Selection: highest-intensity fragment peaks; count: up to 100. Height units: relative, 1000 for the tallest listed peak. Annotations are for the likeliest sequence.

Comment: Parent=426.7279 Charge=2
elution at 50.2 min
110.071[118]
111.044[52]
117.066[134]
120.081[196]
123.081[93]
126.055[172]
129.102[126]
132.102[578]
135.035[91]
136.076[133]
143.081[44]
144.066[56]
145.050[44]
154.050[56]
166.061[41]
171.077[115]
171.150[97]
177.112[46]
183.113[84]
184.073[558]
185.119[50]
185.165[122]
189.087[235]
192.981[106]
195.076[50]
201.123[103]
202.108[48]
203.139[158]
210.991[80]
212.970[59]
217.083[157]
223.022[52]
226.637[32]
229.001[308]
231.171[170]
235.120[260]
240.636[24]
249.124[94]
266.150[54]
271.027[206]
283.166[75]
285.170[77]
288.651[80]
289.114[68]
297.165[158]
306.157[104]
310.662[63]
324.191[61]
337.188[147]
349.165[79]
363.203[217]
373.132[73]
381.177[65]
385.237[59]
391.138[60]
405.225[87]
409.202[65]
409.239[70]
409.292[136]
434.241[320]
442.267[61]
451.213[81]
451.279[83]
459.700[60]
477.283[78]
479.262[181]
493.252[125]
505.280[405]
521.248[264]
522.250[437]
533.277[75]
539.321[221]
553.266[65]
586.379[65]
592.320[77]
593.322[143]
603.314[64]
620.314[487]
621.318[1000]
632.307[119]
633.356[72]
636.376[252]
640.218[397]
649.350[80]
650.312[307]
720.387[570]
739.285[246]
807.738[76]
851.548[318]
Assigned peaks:
- y1, 132.102
- y2, 203.139
- y5, 442.267
- y6, 539.321
- y7, 636.376
- b2, 217.083
- b7, 650.312
- b7-H2O, 632.307
- a2, 189.087
Potential peptides:
1) SEPPPAAAL: 0.98
Chemical formula: C38H61N9O13
Precursor mass error: +2.8 ppm
Intensity explained: 15%
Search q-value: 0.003
Protein's organism: Homo sapiens

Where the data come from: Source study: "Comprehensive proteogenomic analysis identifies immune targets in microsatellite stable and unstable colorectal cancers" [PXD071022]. Source species: Homo sapiens. Recorded for this sample: material: primary tumor tissue (colon); clinical group: colorectal adenocarcinoma; extract: HLA class I peptides (W6/32 immunoprecipitation). No digest: the peptides were measured without adding a protease. Instrument of acquisition: Orbitrap Ascend.